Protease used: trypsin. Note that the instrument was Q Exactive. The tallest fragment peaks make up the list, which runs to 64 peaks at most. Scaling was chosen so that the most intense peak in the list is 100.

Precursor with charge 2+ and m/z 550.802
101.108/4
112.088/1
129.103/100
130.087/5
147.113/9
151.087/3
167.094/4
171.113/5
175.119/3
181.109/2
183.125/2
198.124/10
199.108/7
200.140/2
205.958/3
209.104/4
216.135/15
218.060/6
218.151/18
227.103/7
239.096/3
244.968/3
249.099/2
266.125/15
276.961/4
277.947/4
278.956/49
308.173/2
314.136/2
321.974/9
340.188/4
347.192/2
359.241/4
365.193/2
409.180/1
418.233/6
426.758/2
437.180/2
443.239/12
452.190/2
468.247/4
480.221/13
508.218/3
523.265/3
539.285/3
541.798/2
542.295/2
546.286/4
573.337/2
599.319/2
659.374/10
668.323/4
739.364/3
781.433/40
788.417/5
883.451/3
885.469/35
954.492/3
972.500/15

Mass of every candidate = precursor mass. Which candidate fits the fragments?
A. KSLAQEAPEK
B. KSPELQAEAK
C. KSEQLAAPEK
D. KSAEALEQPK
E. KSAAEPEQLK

Answer: B

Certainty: 99%
Marked peaks: 147.113 [y1], 218.151 [y2], 347.192 [y3], 418.233 [y4], 546.286 [y5], 659.374 [y6], 788.417 [y7], 885.469 [y8], 443.239 [y8²⁺], 972.500 [y9], 216.135 [b2], 883.451 [b8], 954.492 [b9], 129.103 [y1-H2O], 130.087 [y1-NH3], 200.140 [y2-H2O], 198.124 [b2-H2O], 199.108 [b2-NH3], 101.108 [a1], 541.798 [precursor-H2O²⁺], 542.295 [precursor-NH3²⁺], 314.136 [internal SPE], 340.188 [internal PEL], 468.247 [internal PELQ], 539.285 [internal PELQA], 668.323 [internal PELQAE]